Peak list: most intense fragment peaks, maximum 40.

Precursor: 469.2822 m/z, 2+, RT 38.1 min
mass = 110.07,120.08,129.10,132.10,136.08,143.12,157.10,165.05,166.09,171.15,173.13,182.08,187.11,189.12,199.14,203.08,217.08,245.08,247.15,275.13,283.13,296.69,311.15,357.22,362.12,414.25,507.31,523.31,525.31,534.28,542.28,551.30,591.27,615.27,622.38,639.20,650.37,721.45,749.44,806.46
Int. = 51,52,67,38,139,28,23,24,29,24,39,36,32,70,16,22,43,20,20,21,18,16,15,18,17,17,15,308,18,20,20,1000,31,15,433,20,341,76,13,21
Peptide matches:
#1 SLRGHVVGL - secure
Elemental formula: C41H72N14O11
Matched intensity: 80%
Protein match: Helicase-like transcription factor (HLTF, Q14527)
Position in protein: 62-70
Order taken from the database: S1-R3
Fragment assignments:
immonium H	110.07
int. VG-CO	129.10
y1	132.10
int. VG	157.10
int. VV-CO	171.15
a2	173.13
y2	189.12
int. VV	199.14
b3	357.22
b4	414.25
a5	523.31
b5-NH3	534.28
b5	551.30
a6	622.38
b6	650.37
a7	721.45
b7	749.44
b8	806.46

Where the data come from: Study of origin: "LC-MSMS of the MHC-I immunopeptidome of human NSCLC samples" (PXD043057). The sample material stems from Homo sapiens. Experimental condition: material: lung tumor tissue; clinical group: non-small cell lung carcinoma; extract: MHC class I immunoprecipitation (W6/32), eluted peptides. A protease was not used on the sample before the peptides were measured. Tandem mass spectra were obtained on orbitrap.